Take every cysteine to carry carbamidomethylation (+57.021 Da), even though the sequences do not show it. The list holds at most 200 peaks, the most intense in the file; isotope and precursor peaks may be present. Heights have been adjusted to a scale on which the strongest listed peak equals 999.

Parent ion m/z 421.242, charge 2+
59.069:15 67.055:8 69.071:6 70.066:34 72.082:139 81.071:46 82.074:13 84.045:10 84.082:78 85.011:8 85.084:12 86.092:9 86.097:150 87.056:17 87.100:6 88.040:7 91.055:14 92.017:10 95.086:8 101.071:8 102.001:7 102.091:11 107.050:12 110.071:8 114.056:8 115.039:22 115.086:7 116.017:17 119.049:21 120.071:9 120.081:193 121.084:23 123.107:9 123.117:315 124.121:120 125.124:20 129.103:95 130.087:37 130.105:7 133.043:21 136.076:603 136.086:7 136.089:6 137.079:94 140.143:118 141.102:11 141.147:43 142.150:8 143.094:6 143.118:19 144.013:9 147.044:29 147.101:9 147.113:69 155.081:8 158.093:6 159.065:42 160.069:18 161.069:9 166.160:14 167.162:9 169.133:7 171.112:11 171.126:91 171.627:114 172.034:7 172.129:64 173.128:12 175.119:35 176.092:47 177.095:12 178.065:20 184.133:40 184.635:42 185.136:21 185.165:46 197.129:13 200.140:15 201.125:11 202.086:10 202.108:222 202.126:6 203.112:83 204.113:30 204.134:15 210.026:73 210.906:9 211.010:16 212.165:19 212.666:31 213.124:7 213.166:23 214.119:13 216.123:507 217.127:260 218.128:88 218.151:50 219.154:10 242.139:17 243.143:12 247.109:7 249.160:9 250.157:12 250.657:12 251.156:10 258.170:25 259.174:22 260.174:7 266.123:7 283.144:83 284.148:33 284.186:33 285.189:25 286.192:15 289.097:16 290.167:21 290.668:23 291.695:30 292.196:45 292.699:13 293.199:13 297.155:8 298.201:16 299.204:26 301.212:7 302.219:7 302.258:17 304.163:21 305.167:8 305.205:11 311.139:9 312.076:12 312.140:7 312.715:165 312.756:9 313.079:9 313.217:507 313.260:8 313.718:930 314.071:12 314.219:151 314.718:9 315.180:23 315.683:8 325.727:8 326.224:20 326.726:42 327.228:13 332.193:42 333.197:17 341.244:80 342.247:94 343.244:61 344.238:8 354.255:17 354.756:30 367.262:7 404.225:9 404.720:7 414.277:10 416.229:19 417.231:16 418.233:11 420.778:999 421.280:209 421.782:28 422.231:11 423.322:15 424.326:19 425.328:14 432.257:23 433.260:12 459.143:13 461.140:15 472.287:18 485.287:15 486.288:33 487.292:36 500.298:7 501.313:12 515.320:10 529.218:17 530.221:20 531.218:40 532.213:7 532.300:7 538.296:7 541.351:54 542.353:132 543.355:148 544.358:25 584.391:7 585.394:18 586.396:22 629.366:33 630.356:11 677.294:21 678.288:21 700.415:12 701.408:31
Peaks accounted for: 147.113 -> y(1) | 414.277 -> y(4) | 515.320 -> y(5) | 629.366 -> y(6) | 315.180 -> y(6)^2 | 114.056 -> b(1) | 213.124 -> b(2) | 129.103 -> y(1)-H2O | 130.087 -> y(1)-NH3 | 249.160 -> y(5)-H2O^2 | 70.066 -> imm P | 72.082 -> imm V | 84.082 -> imm K-NH3 | 87.056 -> imm N | 85.084 -> imm K-NH3 isotope | 130.105 -> y(1)-H2O isotope | 315.683 -> y(6)^2 isotope
Best candidate: [Acetyl]-AVNTAPVK
Est. probability: 0.75
Observed mass: 840.469 Da

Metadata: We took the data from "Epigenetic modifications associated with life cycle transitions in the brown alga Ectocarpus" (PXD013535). This sample is of Ectocarpus siliculosus origin. Proteolysis was carried out with trypsin. Precursors were fragmented using HCD; instrument: Q Exactive HF-X.